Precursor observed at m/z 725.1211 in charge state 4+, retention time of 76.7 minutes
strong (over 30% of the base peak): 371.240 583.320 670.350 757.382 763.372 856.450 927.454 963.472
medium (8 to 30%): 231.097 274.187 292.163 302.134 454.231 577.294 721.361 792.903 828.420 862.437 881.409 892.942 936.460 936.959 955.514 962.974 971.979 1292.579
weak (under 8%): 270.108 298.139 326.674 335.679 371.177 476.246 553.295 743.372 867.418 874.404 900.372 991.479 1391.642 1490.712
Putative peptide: VGPAEVENALAEHPAVAESAVVSSPDPVR, very high
Formula: C125H201N35O44
Mass error: -0.5 ppm
Share of listed intensity explained: 77%
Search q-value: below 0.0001
Protein: Acyl-coenzyme A synthetase ACSM1, mitochondrial (ACSM1, Q9BEA2)
Protein positions: 479-507
Species: Bos taurus
Neutral mass: 2896.455 Da
Stretches of unproven order: V1-E5, E7-A9, L10-A15, P25-D26, V28-R29
Matched peaks: 274.187 [y2], 371.240 [y3], 583.320 [y5], 292.163 [y5++], 670.350 [y6], 335.679 [y6++], 757.382 [y7], 856.450 [y8], 955.514 [y9], 454.231 [b5], 553.295 [b6], 867.418 [b9], 743.372 [b15++], 792.903 [b16++], 828.420 [b17++], 892.942 [b18++], 936.460 [b19++], 971.979 [b20++], 326.674 [y6-H2O++], 963.472 [b10-NH3], 927.454 [b19-H2O++], 962.974 [b20-H2O++], 298.139 [int(PAE)], 936.959 [b19++ 13C]
Likely co-fragmented peptide: TEAIPC[Propionamide]VVGDEEVWTSDVR/3 at m/z 726.01, with 231.097 [b2], 302.134 [b3], 476.246 [y4], 577.294 [y5], 763.372 [y6], 862.437 [y7], 991.479 [y8], 1292.579 [y11], 1391.642 [y12], 1490.712 [y13]

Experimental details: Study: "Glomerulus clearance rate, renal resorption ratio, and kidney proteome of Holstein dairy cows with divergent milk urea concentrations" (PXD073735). This sample is of Bos taurus origin. Sample details: strain: German Holstein; material: kidney cortex and medulla; medium: total mixed ration, 15% crude protein. The peptides come from proteins digested with trypsin. MS/MS acquired on Q Exactive HF.